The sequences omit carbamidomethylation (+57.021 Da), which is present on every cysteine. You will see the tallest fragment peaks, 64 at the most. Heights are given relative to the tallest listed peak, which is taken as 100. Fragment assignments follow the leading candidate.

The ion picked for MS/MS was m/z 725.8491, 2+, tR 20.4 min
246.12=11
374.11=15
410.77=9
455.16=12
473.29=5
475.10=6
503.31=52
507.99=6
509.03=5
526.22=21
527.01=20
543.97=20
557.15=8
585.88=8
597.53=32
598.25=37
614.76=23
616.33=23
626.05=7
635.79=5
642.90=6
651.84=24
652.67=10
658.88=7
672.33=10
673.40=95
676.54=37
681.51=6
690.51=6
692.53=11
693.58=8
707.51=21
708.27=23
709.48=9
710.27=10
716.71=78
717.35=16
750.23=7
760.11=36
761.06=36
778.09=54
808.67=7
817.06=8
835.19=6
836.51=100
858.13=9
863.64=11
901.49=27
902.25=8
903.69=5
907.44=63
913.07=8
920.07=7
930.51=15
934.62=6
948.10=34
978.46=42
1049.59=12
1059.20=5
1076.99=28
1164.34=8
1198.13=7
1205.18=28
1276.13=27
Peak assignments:
  246.12 y2
  374.11 y3
  455.16 b5-H2O
  473.29 b5
  503.31 y4
  526.22 b6-H2O
  543.97 b6
  616.33 y5
  673.40 y6
  690.51 y13 2+
  716.71 precursor-H2O 2+
  750.23 a8
  760.11 b8-H2O
  778.09 b8
  835.19 b9
  836.51 y7
  907.44 y8
  948.10 b10
  978.46 y9
  1049.59 y10
  1059.20 b11-H2O
  1164.34 y11
  1205.18 b12
Match: ANTDAAAYGIEQAR
How sure: 0.99
Mods: none; Chemical formula: C60H95N19O23; Calculated mass: 1449.6848 Da; Precursor error: -0.8 ppm; Share of listed intensity explained: 56%; Bond coverage: 11 of 13; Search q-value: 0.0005; Species: Trichococcus patagoniensis

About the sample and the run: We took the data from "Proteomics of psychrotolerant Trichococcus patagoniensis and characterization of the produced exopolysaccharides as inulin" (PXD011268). The sample was prepared from Trichococcus patagoniensis. Sample details: strain: DSM 18806T; material: cells; treatment: growth at 30 °C; extract: French press lysate, in-gel tryptic digest; fraction: gel slice a. Digestion enzyme: trypsin. Instrument used: LTQ Orbitrap. Fragmentation used: CID. MS2 resolution: low (0.5 m/z tolerance).